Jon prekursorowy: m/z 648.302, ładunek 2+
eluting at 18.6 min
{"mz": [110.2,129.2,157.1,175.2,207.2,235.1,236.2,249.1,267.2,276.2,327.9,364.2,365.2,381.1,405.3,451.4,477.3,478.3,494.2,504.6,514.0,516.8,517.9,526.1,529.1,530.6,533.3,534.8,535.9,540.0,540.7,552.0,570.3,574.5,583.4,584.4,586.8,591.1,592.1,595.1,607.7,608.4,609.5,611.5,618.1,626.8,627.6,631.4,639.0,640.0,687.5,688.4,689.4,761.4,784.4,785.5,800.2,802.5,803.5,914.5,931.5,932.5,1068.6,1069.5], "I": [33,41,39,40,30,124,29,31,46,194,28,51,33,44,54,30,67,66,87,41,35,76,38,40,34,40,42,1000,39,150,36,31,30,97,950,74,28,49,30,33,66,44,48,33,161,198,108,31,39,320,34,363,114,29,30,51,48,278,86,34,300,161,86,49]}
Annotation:
mz,ion
175.2,y1
276.2,y2
405.3,y3
688.4,y6
802.5,y7
931.5,y8
1068.6,y9
534.8,y9^2+
583.4,y10^2+
365.2,b3
494.2,b4
608.4,b5
157.1,y1-H2O
784.4,y7-H2O
785.5,y7-NH3
914.5,y8-NH3
574.5,y10-H2O^2+ or y5-NH3
110.2,immonium H
689.4,y6 isotope
803.5,y7 isotope
932.5,y8 isotope
1069.5,y9 isotope
Plausible peptides:
* [+43.0058]-SPHENPSVETR: probable
Modified residues: carbamylation on the N-terminus
Theoretical neutral mass: 1294.5902 Da
Backbone bonds with an ion: 8 of 10
Source protein: Fumarate hydratase class II (fumC, A0AAX3W8Y6)
Residues: 2-12
Measured neutral mass: 1294.589 Da

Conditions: organism=Methylorubrum extorquens PA1. The sample was digested using trypsin. The measurements used Orbitrap Fusion as the mass spectrometer and HCD for fragmentation. Low-resolution MS/MS; allow 0.5 m/z on fragment masses.